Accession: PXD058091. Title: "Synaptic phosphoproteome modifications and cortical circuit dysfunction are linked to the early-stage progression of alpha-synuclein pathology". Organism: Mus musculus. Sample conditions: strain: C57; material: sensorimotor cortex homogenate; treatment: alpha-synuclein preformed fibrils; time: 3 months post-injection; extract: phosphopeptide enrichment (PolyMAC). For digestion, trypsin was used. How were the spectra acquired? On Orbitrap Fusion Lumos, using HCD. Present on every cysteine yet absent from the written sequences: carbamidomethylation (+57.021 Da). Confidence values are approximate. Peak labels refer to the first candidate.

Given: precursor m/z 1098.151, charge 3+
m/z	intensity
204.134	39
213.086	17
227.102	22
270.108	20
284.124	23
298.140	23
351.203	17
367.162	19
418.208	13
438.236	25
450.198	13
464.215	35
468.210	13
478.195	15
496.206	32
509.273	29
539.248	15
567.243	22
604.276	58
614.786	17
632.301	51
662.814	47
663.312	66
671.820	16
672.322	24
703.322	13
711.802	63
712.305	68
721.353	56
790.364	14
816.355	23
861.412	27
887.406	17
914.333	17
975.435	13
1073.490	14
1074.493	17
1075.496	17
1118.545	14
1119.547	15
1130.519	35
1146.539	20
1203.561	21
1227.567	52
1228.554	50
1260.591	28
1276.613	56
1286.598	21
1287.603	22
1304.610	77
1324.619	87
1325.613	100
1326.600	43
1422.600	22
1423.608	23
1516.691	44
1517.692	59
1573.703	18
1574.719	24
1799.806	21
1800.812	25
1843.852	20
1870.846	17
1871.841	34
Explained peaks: y(2) +GK at 204.134 | y(3) +F at 351.203 | y(4) +S at 438.236 | y(5) +A at 509.273 | y(7) +PD at 721.353 | y(14) at 1422.600 | y(14) 2+ at 711.802 | b(6) at 632.301 | b(11) at 1075.496 | b(12) +A at 1146.539 | b(13) +G at 1203.561 | b(14) +T at 1304.610 | b(16) +PD at 1516.691 | b(17) +G at 1573.703 | b(19) +PE at 1799.806 | b(20) +A at 1870.846 | y(9)-H3PO4 at 861.412 | y(11)-H3PO4 at 1073.490 | y(12)-H3PO4 at 1130.519 | y(13)-H3PO4 at 1227.567 | y(14)-H3PO4 at 1324.619 | y(14)-H3PO4 2+ at 662.814 | b(14)-H2O at 1286.598 | a(12) at 1118.545 | a(14) at 1276.613 | PD internal at 213.086 | PE internal at 227.102 | PDG internal at 270.108 | GPE internal at 284.124 | PEA internal at 298.140 | PDGP internal at 367.162 | PPGPD internal at 464.215 | PDGPE internal at 496.206 | PDGPEA internal at 567.243 | y(14)-H3PO4 2+ isotope at 663.312 | y(14) 2+ isotope at 712.305 | y(11)-H3PO4 isotope at 1074.493 | a(12) isotope at 1119.547 | b(14)-H2O isotope at 1287.603 | y(14)-H3PO4 isotope at 1325.613 | y(14) isotope at 1423.608 | b(16) isotope at 1517.692 | b(17) isotope at 1574.719 | b(19) isotope at 1800.812 | b(20) isotope at 1871.841
Sequences that fit:
1. SSTEARPGTSTAGTPDGPEAPPGPDAS[Phospho]PDASFGK [0.99]
PTMs: phosphorylation on S27; Molecular formula: C134H207N38O57P; Calculated monoisotopic mass: 3291.4205 Da; Explained intensity: 79%; Measured neutral mass: 3291.431 Da